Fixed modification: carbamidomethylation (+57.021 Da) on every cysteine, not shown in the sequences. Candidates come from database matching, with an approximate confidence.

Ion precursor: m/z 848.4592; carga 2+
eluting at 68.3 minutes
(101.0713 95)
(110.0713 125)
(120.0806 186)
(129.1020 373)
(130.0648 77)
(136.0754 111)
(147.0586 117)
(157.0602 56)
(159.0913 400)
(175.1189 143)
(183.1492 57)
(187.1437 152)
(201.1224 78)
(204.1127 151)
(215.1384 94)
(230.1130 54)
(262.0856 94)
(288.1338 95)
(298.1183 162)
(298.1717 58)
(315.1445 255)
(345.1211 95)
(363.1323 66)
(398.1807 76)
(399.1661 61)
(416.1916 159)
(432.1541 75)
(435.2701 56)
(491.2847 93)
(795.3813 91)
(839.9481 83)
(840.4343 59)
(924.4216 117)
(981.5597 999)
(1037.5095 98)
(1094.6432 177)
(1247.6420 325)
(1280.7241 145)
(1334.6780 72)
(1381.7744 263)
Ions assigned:
101.0713	Q immonium
110.0713	H immonium
120.0806	F immonium
159.0913	W immonium
175.1189	y1
230.1130	int QT
288.1338	int TW
298.1183	b2-NH3
315.1445	b2
398.1807	b3-H2O
399.1661	b3-NH3
416.1916	b3
435.2701	y3
491.2847	y8^2+
795.3813	b6-NH3
839.9481	precursor-NH3^2+
981.5597	y8
1094.6432	y9
1280.7241	y10
1381.7744	y11
Top hit: WQTWLPNHVVFLR 99%
PTMs: none | Formula: C83H118N22O17 | Calculated monoisotopic mass: 1694.9045 Da | Precursor mass error: -0.4 ppm | Backbone bonds with an ion: 6 of 12 | Protein match: Nuclear pore complex protein Nup88 (NUP88, Q99567) | Position in protein: 14-26 | Neutral mass: 1694.904 Da

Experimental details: The sample is from Homo sapiens. Experimental condition: material: ejaculated spermatozoa. Peptides were fragmented with HCD.